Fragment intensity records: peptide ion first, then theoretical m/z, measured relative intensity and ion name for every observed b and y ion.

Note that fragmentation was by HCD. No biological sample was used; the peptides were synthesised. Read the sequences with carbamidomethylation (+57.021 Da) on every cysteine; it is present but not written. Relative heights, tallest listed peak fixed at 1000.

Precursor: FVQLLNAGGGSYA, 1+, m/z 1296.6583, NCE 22
• 375.203=307 b(3)
• 488.287=443 b(4)
• 511.215=80 y(6)
• 582.252=205 y(7)
• 601.371=568 b(5)
• 696.295=898 y(8)
• 715.414=432 b(6)
• 786.451=1000 b(7)
• 809.379=386 y(9)
• 843.472=170 b(8)
• 900.494=216 b(9)
• 922.463=205 y(10)
• 957.515=182 b(10)
• 1044.547=250 b(11)
• 1050.521=125 y(11)

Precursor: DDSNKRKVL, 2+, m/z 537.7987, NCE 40
• 132.102=190 y(1)
• 231.061=1000 b(2)
• 231.170=160 y(2)
• 318.093=150 b(3)
• 359.265=150 y(3)
• 422.717=270 b(7)(2+)
• 422.772=770 y(7)(2+)
• 472.251=340 b(8)(2+)
• 480.285=480 y(8)(2+)
• 515.366=440 y(4)
• 643.461=580 y(5)
• 716.332=150 b(6)
• 757.504=530 y(6)

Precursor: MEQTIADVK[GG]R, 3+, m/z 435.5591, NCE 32
• 175.119=210 y(1)
• 258.666=40 y(3)(2+)
• 261.090=170 b(2)
• 316.180=10 y(4)(2+)
• 389.149=190 b(3)
• 417.257=360 y(2)
• 490.197=280 b(4)
• 516.325=460 y(3)
• 603.281=30 b(5)
• 631.352=720 y(4)
• 702.389=1000 y(5)
• 815.473=160 y(6)
• 916.521=130 y(7)

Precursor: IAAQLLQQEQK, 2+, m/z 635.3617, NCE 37
• 147.113=140 y(1)
• 185.128=1000 b(2)
• 256.166=190 b(3)
• 275.171=190 y(2)
• 384.224=280 b(4)
• 387.211=30 y(6)(2+)
• 404.214=140 y(3)
• 497.308=100 b(5)
• 532.273=260 y(4)
• 660.331=230 y(5)
• 773.415=400 y(6)
• 886.499=310 y(7)
• 1014.558=40 y(8)
• 1085.595=90 y(9)
• 1156.632=60 y(10)

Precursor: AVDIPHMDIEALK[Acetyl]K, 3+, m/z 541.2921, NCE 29
• 147.113=30 y(1)
• 171.113=140 b(2)
• 286.140=60 b(3)
• 317.218=90 y(2)
• 430.302=20 y(3)
• 501.340=90 y(4)
• 563.800=160 y(9)(2+)
• 612.326=1000 y(10)(2+)
• 630.382=40 y(5)
• 668.868=80 y(11)(2+)
• 726.382=490 y(12)(2+)
• 743.466=70 y(6)
• 775.916=50 y(13)(2+)
• 858.493=60 y(7)
• 989.534=120 y(8)
• 1126.593=40 y(9)
• 1223.645=60 y(10)
• 1305.651=10 b(12)

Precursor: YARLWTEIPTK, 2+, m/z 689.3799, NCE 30
• 147.113=190 y(1)
• 248.160=130 y(2)
• 345.213=1000 y(3)
• 391.209=30 b(3)
• 458.297=170 y(4)
• 460.735=50 b(7)(2+)
• 517.277=30 b(8)(2+)
• 688.388=30 y(6)
• 690.372=40 b(5)
• 791.420=30 b(6)
• 874.467=30 y(7)
• 920.462=760 b(7)
• 987.551=20 y(8)
• 1033.547=890 b(8)
• 1231.647=80 b(10)

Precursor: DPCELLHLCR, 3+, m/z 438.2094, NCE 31
• 175.119=170 y(1)
• 213.087=85 b(2)
• 224.620=11 y(3)(2+)
• 293.150=713 y(4)(2+)
• 335.150=351 y(2)
• 349.692=298 y(5)(2+)
• 373.118=53 b(3)
• 406.234=245 y(6)(2+)
• 448.234=1000 y(3)
• 470.755=309 y(7)(2+)
• 502.160=53 b(4)
• 550.771=798 y(8)(2+)
• 585.293=936 y(4)
• 599.297=106 y(9)(2+)
• 615.244=43 b(5)
• 698.377=415 y(5)
• 811.461=319 y(6)
• 940.503=85 y(7)
• 1100.534=11 y(8)